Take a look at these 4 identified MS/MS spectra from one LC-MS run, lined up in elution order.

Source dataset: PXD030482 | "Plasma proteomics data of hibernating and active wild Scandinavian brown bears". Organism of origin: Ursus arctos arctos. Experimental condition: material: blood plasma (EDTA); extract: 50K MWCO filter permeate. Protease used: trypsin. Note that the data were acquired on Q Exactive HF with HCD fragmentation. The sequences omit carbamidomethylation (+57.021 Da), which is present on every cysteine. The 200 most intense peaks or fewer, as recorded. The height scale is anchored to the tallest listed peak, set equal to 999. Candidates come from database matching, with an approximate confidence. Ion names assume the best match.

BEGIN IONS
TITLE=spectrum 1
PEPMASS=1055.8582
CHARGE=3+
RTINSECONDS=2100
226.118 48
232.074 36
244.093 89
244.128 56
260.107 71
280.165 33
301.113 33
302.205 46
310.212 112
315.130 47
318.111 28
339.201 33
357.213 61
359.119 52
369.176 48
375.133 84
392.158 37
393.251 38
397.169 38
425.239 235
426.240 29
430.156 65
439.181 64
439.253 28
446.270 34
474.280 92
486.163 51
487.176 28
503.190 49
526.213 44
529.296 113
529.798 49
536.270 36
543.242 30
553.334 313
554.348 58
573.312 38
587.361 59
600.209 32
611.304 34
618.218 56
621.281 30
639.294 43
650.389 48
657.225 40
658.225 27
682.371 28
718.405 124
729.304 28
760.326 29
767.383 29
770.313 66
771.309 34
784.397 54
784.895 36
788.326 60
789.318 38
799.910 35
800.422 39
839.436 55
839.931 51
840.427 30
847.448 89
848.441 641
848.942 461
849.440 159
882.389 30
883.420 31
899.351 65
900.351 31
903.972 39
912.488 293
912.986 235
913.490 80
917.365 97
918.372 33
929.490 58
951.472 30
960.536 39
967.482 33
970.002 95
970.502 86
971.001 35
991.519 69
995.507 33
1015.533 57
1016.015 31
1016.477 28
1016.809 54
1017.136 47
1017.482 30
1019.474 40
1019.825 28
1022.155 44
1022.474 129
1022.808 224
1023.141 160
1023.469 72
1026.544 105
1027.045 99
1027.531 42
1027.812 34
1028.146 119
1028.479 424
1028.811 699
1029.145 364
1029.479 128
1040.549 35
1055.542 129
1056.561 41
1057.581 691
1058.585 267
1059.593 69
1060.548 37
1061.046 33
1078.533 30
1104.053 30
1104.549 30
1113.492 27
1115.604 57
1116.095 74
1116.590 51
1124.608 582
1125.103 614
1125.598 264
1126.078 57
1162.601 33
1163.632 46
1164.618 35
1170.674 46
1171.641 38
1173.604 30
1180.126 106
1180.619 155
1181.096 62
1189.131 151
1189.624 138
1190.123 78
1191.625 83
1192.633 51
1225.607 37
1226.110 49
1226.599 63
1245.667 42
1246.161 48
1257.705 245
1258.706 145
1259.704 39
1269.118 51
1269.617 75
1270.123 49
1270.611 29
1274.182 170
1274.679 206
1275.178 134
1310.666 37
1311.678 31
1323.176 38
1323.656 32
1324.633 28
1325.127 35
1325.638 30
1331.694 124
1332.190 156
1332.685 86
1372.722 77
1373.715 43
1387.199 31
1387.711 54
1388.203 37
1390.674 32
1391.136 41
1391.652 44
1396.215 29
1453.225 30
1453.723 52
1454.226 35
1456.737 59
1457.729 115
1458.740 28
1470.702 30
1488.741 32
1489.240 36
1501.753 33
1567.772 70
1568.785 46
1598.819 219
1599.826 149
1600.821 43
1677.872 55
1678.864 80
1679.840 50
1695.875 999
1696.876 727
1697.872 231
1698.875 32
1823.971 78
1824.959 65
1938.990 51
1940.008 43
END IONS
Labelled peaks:
* 244.093 = int DQ
* 244.128 = int DK
* 260.107 = b3
* 301.113 = int QDG
* 310.212 = int PVI
* 315.130 = int ADQ
* 318.111 = int MAD
* 357.213 = int IDK
* 359.119 = int DQD
* 375.133 = b4
* 425.239 = int PVID
* 426.240 = int PVID 13C
* 430.156 = int ADQD
* 439.181 = int PPED
* 439.253 = int LEPV
* 474.280 = y4
* 486.163 = b5-NH3
* 503.190 = b5
* 526.213 = int PPEDS
* 529.296 = y9 2+
* 529.798 = y9 2+ 13C
* 553.334 = int PVIDK
* 587.361 = y5
* 600.209 = b6-H2O
* 618.218 = b6
* 639.294 = int PPEDSL
* 650.389 = int PVIDKP
* 657.225 = b7-H2O
* 658.225 = b7-H2O 13C
* 718.405 = y6
* 760.326 = a8
* 770.313 = b8-H2O
* 788.326 = b8
* 799.910 = y14 2+
* 839.436 = y15-H2O 2+
* 839.931 = y15-H2O 2+ 13C
* 840.427 = y15-H2O 2+ 13C2
* 847.448 = y7
* 848.441 = y15 2+
* 848.942 = y15 2+ 13C
* 849.440 = y15 2+ 13C2
* 899.351 = b9-H2O
* 900.351 = b9-H2O 13C
* 903.972 = y16-NH3 2+
* 912.488 = y16 2+
* 912.986 = y16 2+ 13C
* 913.490 = y16 2+ 13C2
* 917.365 = b9
* 918.372 = b9 13C
* 960.536 = y8
* 970.002 = y17 2+
* 970.502 = y17 2+ 13C
* 971.001 = y17 2+ 13C2
* 1026.544 = y18 2+
* 1027.045 = y18 2+ 13C
* 1040.549 = y9-NH3
* 1057.581 = y9
* 1058.585 = y9 13C
* 1059.593 = y9 13C2
* 1113.492 = b11
* 1115.604 = y20-H2O 2+
* 1124.608 = y20 2+
* 1125.103 = y20 2+ 13C
* 1125.598 = y20 2+ 13C2
* 1170.674 = y10
* 1180.126 = y21-H2O 2+
* 1180.619 = y21-H2O 2+ 13C
* 1189.131 = y21 2+
* 1189.624 = y21 2+ 13C
* 1190.123 = y21 2+ 13C2
* 1245.667 = y22 2+
* 1246.161 = y22 2+ 13C
* 1257.705 = y11
* 1258.706 = y11 13C
* 1259.704 = y11 13C2
* 1274.182 = y23 2+
* 1274.679 = y23 2+ 13C
* 1275.178 = y23 2+ 13C2
* 1323.176 = y24-NH3 2+
* 1331.694 = y24 2+
* 1332.190 = y24 2+ 13C
* 1332.685 = y24 2+ 13C2
* 1372.722 = y12
* 1373.715 = y12 13C
* 1387.199 = y25-NH3 2+
* 1387.711 = y25-NH3 2+ 13C
* 1388.203 = y25-NH3 2+ 13C2
* 1453.225 = y26 2+
* 1453.723 = y26 2+ 13C
* 1454.226 = y26 2+ 13C2
* 1488.741 = y27 2+
* 1489.240 = y27 2+ 13C
* 1501.753 = y13
* 1598.819 = y14
* 1599.826 = y14 13C
* 1600.821 = y14 13C2
* 1677.872 = y15-H2O
* 1678.864 = y15-NH3
* 1695.875 = y15
* 1696.876 = y15 13C
* 1697.872 = y15 13C2
* 1698.875 = y15 13C3
* 1823.971 = y16
* 1938.990 = y17
* 1940.008 = y17 13C
Candidate sequences:
  GMADQDGLEPVIDKPPEDSLPLEMLGNRK at M+1, probability 0.99
Calculated mass: 3163.5530 Da
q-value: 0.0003
Neutral mass: 3164.553 Da (M+1 peak)

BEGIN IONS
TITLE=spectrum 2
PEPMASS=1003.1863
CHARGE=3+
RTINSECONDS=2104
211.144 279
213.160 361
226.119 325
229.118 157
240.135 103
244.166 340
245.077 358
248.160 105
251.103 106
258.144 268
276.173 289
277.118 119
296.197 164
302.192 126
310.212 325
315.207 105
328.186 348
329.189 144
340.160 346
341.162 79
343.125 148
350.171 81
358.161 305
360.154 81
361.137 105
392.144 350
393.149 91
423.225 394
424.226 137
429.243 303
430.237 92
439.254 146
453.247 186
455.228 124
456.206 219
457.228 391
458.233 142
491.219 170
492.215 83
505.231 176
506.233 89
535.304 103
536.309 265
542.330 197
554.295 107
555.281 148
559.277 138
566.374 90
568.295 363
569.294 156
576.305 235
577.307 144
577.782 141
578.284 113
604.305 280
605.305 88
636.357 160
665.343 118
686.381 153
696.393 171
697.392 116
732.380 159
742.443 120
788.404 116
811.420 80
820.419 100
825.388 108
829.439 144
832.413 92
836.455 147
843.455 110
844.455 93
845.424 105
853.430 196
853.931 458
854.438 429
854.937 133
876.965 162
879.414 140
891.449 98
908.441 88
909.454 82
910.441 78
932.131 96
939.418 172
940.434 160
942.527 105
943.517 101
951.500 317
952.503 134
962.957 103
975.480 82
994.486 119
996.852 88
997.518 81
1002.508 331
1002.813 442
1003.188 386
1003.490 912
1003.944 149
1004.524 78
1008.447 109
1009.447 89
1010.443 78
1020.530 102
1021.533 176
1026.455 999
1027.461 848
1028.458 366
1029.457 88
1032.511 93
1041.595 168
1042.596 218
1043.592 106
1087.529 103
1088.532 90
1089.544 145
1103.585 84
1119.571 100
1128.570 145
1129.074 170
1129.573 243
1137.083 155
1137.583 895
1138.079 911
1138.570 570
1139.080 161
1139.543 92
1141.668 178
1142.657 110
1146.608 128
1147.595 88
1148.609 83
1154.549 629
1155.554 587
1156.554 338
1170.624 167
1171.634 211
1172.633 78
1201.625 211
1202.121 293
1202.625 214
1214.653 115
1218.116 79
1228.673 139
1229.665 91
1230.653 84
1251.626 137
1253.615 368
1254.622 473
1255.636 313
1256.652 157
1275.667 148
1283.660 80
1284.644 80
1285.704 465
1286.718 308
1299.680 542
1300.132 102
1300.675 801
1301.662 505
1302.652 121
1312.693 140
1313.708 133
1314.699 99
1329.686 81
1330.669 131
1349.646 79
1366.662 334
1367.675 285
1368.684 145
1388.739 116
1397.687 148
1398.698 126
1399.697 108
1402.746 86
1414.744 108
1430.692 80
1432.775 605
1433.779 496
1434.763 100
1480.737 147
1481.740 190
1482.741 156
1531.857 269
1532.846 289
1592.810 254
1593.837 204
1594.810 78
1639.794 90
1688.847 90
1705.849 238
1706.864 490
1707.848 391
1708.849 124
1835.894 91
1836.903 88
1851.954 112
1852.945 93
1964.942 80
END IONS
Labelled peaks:
* 213.160 = b2
* 258.144 = y2-H2O
* 310.212 = int PLV
* 328.186 = b3
* 329.189 = b3 13C
* 340.160 = int PQN
* 341.162 = int PQN 13C
* 358.161 = int LDE
* 392.144 = int DEF
* 393.149 = int DEF 13C
* 423.225 = y3
* 424.226 = y3 13C
* 429.243 = int VKSN
* 439.254 = int PLVE
* 453.247 = int PQNL
* 457.228 = b4
* 458.233 = b4 13C
* 505.231 = int LDEF
* 506.233 = int LDEF 13C
* 536.309 = y4
* 568.295 = int PLVEE
* 569.294 = int PLVEE 13C
* 576.305 = a5
* 577.307 = a5 13C
* 577.782 = y9 2+
* 578.284 = y9 2+ 13C
* 604.305 = b5
* 605.305 = b5 13C
* 665.343 = y5
* 732.380 = b6
* 811.420 = b7-H2O
* 825.388 = y6
* 829.439 = b7
* 853.430 = y14 2+
* 853.931 = y14 2+ 13C
* 854.438 = y14 2+ 13C2
* 854.937 = y14 2+ 13C3
* 939.418 = y7
* 942.527 = b8
* 1008.447 = y8-H2O
* 1009.447 = y8-H2O 13C
* 1010.443 = y8-H2O 13C2
* 1026.455 = y8
* 1027.461 = y8 13C
* 1028.458 = y8 13C2
* 1029.457 = y8 13C3
* 1041.595 = b9
* 1042.596 = b9 13C
* 1043.592 = b9 13C2
* 1128.570 = y19-NH3 2+
* 1129.074 = y19-NH3 2+ 13C
* 1129.573 = y19-NH3 2+ 13C2
* 1137.083 = y19 2+
* 1137.583 = y19 2+ 13C
* 1138.079 = y19 2+ 13C2
* 1154.549 = y9
* 1155.554 = y9 13C
* 1156.554 = y9 13C2
* 1170.624 = b10
* 1171.634 = b10 13C
* 1172.633 = b10 13C2
* 1253.615 = y10
* 1254.622 = y10 13C
* 1255.636 = y10 13C2
* 1299.680 = b11
* 1300.675 = b11 13C
* 1330.669 = y22-NH3 2+
* 1480.737 = y12
* 1481.740 = y12 13C
* 1482.741 = y12 13C2
* 1688.847 = y14-NH3
* 1705.849 = y14
* 1706.864 = y14 13C
Candidate sequences:
  VLDEFKPLVEEPQNLVKSNCELFEK at M+3, probability 0.95
Calculated mass: 3003.5263 Da
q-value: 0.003
Neutral mass: 3006.537 Da (M+3 peak)

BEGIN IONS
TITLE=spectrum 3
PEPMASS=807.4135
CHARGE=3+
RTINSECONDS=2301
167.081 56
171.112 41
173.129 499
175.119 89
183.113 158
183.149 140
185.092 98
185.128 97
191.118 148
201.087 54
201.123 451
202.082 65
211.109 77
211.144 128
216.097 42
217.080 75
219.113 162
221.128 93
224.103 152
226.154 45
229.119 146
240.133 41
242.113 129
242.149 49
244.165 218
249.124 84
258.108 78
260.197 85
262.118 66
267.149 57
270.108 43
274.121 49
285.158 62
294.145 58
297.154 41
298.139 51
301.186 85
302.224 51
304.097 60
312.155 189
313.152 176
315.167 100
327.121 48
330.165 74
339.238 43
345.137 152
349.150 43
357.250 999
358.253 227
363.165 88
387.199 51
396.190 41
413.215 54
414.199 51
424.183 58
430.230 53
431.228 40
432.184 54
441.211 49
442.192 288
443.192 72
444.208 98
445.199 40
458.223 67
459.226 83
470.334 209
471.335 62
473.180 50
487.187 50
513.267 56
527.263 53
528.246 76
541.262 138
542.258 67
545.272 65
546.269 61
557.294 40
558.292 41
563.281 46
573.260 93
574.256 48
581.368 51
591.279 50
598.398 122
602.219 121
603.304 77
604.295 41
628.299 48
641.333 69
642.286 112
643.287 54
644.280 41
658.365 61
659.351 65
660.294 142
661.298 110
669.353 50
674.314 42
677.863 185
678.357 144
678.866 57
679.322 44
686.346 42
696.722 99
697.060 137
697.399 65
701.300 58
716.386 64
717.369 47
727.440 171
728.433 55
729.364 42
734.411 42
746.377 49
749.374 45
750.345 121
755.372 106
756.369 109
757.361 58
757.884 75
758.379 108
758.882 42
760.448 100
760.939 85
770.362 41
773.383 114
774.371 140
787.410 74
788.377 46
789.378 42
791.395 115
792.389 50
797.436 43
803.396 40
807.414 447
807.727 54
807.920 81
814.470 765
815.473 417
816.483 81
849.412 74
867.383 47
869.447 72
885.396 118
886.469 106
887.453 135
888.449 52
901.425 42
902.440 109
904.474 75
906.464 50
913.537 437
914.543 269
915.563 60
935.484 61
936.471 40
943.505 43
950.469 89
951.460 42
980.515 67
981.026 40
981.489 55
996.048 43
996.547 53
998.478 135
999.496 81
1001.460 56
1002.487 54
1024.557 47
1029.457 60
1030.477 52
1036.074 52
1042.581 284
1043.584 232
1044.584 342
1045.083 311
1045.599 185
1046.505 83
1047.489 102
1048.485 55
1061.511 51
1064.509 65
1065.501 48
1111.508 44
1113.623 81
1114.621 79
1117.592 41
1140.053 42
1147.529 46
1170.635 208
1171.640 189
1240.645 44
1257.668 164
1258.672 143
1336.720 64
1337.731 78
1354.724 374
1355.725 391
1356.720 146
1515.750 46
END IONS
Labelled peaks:
* 167.081 = int PS-H2O
* 183.149 = int LP-CO
* 185.092 = int PS
* 201.087 = int AE
* 201.123 = a2
* 202.082 = int NS
* 211.109 = b2-H2O
* 211.144 = int LP
* 216.097 = int SGA
* 217.080 = int SE
* 221.128 = int TF-CO
* 224.103 = int PSG-H2O
* 229.119 = b2
* 242.113 = int PSG
* 242.149 = int QL
* 249.124 = int TF
* 258.108 = int EQ
* 260.197 = y2
* 262.118 = int FN
* 274.121 = int LC
* 297.154 = int NSL-H2O
* 312.155 = b3-H2O
* 313.152 = int PSGA
* 315.167 = int NSL
* 330.165 = b3
* 339.238 = y3-H2O
* 349.150 = int FNS
* 357.250 = y3
* 358.253 = y3 13C
* 363.165 = int TFN
* 442.192 = int PSGAE
* 443.192 = int PSGAE 13C
* 444.208 = int VSEQ
* 458.223 = int SEQL
* 459.226 = b4-H2O
* 470.334 = y4
* 471.335 = y4 13C
* 541.262 = int PSGAEV
* 563.281 = a5
* 573.260 = b5-H2O
* 574.256 = b5-NH3
* 581.368 = y5-NH3
* 591.279 = b5
* 598.398 = y5
* 660.294 = b6-H2O
* 661.298 = b6-H2O 13C
* 669.353 = y13-NH3 2+
* 677.863 = y13 2+
* 727.440 = y6
* 749.374 = y14-NH3 2+
* 757.884 = y14 2+
* 773.383 = b7-H2O
* 774.371 = b7-NH3
* 791.395 = b7
* 797.436 = y7-NH3
* 814.470 = y7
* 815.473 = y7 13C
* 816.483 = y7 13C2
* 886.469 = b8-H2O
* 887.453 = b8-NH3
* 904.474 = b8
* 913.537 = y8
* 914.543 = y8 13C
* 1024.557 = y9-H2O
* 1042.581 = y9
* 1043.584 = y9 13C
* 1044.584 = y9 13C2
* 1046.505 = b9-H2O
* 1047.489 = b9-NH3
* 1048.485 = b9-NH3 13C
* 1064.509 = b9
* 1113.623 = y10
* 1114.621 = y10 13C
* 1170.635 = y11
* 1171.640 = y11 13C
* 1240.645 = y12-NH3
* 1257.668 = y12
* 1258.672 = y12 13C
* 1336.720 = y13-H2O
* 1337.731 = y13-H2O 13C
* 1354.724 = y13
* 1355.725 = y13 13C
* 1356.720 = y13 13C2
Candidate sequences:
  EVTFNSLLCPSGAEVSEQLPLK at M+2, probability 0.99
Calculated mass: 2417.2148 Da
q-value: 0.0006
Neutral mass: 2419.219 Da (M+2 peak)

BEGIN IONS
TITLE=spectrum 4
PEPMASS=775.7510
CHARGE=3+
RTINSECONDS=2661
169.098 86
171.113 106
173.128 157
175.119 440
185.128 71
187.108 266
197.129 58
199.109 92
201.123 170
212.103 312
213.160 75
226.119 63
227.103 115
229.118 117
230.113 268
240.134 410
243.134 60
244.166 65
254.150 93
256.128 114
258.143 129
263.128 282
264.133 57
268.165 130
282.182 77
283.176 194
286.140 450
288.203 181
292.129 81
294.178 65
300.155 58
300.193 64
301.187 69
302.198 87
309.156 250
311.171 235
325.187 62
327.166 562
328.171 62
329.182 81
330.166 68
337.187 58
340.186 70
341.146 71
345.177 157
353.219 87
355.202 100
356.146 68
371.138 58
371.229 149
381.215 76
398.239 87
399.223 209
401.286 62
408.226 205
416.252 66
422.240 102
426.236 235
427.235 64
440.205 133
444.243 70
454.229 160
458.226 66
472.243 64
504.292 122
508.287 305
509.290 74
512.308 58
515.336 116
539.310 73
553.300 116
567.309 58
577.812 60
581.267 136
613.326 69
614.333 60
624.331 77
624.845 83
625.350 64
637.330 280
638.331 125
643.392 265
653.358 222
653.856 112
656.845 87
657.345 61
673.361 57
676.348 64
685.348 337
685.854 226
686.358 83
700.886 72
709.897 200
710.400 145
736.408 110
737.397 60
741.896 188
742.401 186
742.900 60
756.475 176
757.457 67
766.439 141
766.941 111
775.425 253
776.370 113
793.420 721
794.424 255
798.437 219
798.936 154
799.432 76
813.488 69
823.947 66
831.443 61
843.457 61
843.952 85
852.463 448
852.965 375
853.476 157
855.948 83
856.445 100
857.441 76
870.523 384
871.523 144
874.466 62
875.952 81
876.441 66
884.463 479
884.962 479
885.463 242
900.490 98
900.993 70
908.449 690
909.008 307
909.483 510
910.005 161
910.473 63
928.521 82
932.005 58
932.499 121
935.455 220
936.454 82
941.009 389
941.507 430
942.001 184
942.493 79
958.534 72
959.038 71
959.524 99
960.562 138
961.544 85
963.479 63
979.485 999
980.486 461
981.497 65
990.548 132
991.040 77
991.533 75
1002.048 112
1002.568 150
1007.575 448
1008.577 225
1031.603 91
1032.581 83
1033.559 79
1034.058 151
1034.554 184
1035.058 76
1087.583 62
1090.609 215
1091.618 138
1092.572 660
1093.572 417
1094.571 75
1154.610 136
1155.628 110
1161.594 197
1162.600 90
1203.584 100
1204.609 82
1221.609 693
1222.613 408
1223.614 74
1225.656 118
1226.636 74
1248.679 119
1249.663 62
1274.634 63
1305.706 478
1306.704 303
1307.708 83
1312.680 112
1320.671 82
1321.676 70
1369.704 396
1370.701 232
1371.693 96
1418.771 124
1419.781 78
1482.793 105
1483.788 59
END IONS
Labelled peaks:
* 175.119 = y1
* 240.134 = b3-H2O
* 258.143 = b3
* 282.182 = int SVL-H2O
* 286.140 = int LGD
* 288.203 = y2
* 300.193 = int SVL
* 327.166 = b4-H2O
* 328.171 = b4-H2O 13C
* 329.182 = int LGSA
* 345.177 = b4
* 371.229 = int LLGS
* 399.223 = int LGDL
* 401.286 = y3
* 416.252 = a5
* 426.236 = b5-H2O
* 427.235 = b5-H2O 13C
* 444.243 = b5
* 504.292 = y8 2+
* 515.336 = y4
* 577.812 = y9 2+
* 613.326 = y10 2+
* 624.845 = y11-CH4SO 2+
* 625.350 = y11-CH4SO 2+ 13C
* 643.392 = y5
* 653.358 = y12-CH4SO 2+
* 653.856 = y12-CH4SO 2+ 13C
* 656.845 = y11 2+
* 657.345 = y11 2+ 13C
* 676.348 = y12-H2O 2+
* 685.348 = y12 2+
* 685.854 = y12 2+ 13C
* 686.358 = y12 2+ 13C2
* 709.897 = y13-CH4SO 2+
* 710.400 = y13-CH4SO 2+ 13C
* 741.896 = y13 2+
* 742.401 = y13 2+ 13C
* 742.900 = y13 2+ 13C2
* 756.475 = y6
* 766.439 = y14-CH4SO 2+
* 766.941 = y14-CH4SO 2+ 13C
* 798.437 = y14 2+
* 798.936 = y14 2+ 13C
* 799.432 = y14 2+ 13C2
* 852.463 = y16-CH4SO 2+
* 852.965 = y16-CH4SO 2+ 13C
* 855.948 = y15 2+
* 856.445 = y15 2+ 13C
* 870.523 = y7
* 871.523 = y7 13C
* 875.952 = y16-NH3 2+
* 884.463 = y16 2+
* 884.962 = y16 2+ 13C
* 885.463 = y16 2+ 13C2
* 909.008 = y17-CH4SO 2+
* 932.005 = y17-H2O 2+
* 932.499 = y17-NH3 2+
* 941.009 = y17 2+
* 941.507 = y17 2+ 13C
* 942.001 = y17 2+ 13C2
* 958.534 = y18-CH4SO 2+
* 959.038 = y18-CH4SO 2+ 13C
* 990.548 = y18 2+
* 1007.575 = y8
* 1008.577 = y8 13C
* 1034.058 = y19 2+
* 1034.554 = y19 2+ 13C
* 1035.058 = y19 2+ 13C2
* 1090.609 = y9-CH4SO
* 1091.618 = y9-CH4SO 13C
* 1154.610 = y9
* 1225.656 = y10
* 1248.679 = y11-CH4SO
* 1305.706 = y12-CH4SO
* 1306.704 = y12-CH4SO 13C
* 1307.708 = y12-CH4SO 13C2
* 1312.680 = y11
* 1369.704 = y12
* 1370.701 = y12 13C
* 1371.693 = y12 13C2
* 1482.793 = y13
* 1483.788 = y13 13C
Candidate sequences:
  ASVSVLGDLLGSAM(ox)HNIQNLLR at M+1, probability 0.99
Calculated mass: 2323.2318 Da
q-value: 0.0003
Neutral mass: 2324.231 Da (M+1 peak)